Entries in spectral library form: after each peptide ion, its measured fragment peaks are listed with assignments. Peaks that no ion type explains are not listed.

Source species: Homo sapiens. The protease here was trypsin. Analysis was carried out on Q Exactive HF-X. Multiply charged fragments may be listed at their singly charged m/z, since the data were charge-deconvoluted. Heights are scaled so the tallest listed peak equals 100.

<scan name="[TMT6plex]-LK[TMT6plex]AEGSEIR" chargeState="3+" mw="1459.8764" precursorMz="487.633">
<mz_values>102.06 112.09 157.11 158.09 175.12 230.17 244.13 271.18 288.20 315.26 343.26 561.30 672.52 690.34 700.51 743.56 761.38 771.55 872.60 900.59 957.62 1016.65 1026.64 1044.65 1118.64 1145.70 1155.68 1173.69 1460.89</mz_values>
<intensity_values>7 6 2 18 71 84 2 10 87 9 11 16 5 4 8 5 10 6 7 18 19 27 11 36 12 51 4 66 100</intensity_values>
<ann>"E immonium" "R-NH3 immonium" "y_1-H2O" "y_1-NH3" "y_1" "intact tag" "y_4-NH3²⁺" "y_2-NH3" "y_2" "a_1" "b_1" "y_5" "a_2" "y_6" "b_2" "a_3" "y_7" "b_3" "a_4" "b_4" "b_5" "a_6" "b_6-H2O" "b_6" "y_8" "a_7" "b_7-H2O" "b_7" "parent"</ann>
</scan>
Certainty: 0.99